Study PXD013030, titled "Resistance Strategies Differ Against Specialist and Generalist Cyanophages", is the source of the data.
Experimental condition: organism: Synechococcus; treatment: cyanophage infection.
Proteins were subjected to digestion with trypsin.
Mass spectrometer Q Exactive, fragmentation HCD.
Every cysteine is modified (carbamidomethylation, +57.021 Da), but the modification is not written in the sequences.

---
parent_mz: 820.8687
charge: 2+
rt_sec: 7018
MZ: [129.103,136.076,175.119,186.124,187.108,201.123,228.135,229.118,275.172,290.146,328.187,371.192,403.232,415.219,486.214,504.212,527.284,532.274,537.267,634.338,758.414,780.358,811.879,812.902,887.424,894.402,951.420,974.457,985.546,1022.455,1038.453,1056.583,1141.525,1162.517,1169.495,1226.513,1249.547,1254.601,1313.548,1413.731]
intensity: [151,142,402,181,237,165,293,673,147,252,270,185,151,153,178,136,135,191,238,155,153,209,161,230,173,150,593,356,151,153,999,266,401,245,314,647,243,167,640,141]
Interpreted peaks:
| m/z | ion |
|---|---|
| 175.119 | y(1)+ +R |
| 290.146 | y(2)+ +D |
| 403.232 | y(3)+ +I |
| 532.274 | y(4)+ +E |
| 780.358 | y(6)+ +TM(ox) |
| 894.402 | y(7)+ +N |
| 951.420 | y(8)+ +G |
| 1038.453 | y(9)+ +S |
| 1169.495 | y(10)+ +M |
| 1226.513 | y(11)+ +G |
| 1313.548 | y(12)+ +S |
| 229.118 | b(2)+ +LD |
| 328.187 | b(3)+ +V |
| 415.219 | b(4)+ +S |
| 887.424 | y(8)-CH4SO+ |
| 974.457 | y(9)-CH4SO+ |
| 1162.517 | y(11)-CH4SO+ |
| 1249.547 | y(12)-CH4SO+ |
| 201.123 | a(2)+ |
| 187.108 | internal-VS |
ID: LDVSGMSGNTM(ox)EIDR
Reliability: high
Modified residues: oxidation on M11
Precursor error: +2.8 ppm
Precursor neutral mass: 1639.723 Da
Residues whose order the peaks leave open: L1-D2, T10-M11